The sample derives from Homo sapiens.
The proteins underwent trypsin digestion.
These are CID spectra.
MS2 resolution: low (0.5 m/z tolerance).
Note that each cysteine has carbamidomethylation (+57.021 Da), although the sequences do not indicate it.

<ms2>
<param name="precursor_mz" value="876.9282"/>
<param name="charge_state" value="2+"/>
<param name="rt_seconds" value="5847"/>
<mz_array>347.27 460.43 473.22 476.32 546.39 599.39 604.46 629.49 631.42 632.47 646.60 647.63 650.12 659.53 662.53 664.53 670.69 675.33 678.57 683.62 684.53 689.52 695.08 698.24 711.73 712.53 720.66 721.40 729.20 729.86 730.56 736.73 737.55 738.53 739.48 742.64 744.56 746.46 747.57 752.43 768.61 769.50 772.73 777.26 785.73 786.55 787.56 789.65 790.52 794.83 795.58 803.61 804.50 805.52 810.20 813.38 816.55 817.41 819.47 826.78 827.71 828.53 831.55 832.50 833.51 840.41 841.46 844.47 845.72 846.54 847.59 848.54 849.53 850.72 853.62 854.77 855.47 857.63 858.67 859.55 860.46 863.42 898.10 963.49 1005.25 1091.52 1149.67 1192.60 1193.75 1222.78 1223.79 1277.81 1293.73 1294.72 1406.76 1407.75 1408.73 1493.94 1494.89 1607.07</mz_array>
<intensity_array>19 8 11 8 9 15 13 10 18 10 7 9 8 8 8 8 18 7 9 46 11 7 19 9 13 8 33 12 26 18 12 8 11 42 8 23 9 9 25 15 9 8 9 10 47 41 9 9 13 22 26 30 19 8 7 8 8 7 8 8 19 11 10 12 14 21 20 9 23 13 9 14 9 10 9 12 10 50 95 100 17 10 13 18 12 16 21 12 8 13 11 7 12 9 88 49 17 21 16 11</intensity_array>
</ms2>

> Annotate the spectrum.
  347.27 y3
  460.43 y4
  662.53 y6
  790.52 y7
  1149.67 y10
  1277.81 y11
  476.32 b4
  604.46 b5
  848.54 b7
  963.49 b8
  1091.52 b9
  1192.60 b10
  1293.73 b11
  1406.76 b12
  831.55 b7-NH3
  738.53 y13-H2O++ or b13-H2O++
  747.57 y13++ or b13++
  849.53 b7 M+1
  1193.75 b10 M+1
  1294.72 b11 M+1
  1407.75 b12 M+1

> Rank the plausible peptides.
MQTDKPFDQTTISLQ 99%

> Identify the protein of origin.
Calponin-3 (CNN3, Q15417), residues 193 to 207.

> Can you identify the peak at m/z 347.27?
The peak at m/z 347.27 is y3: the last 3 residues (SLQ), charge 1+.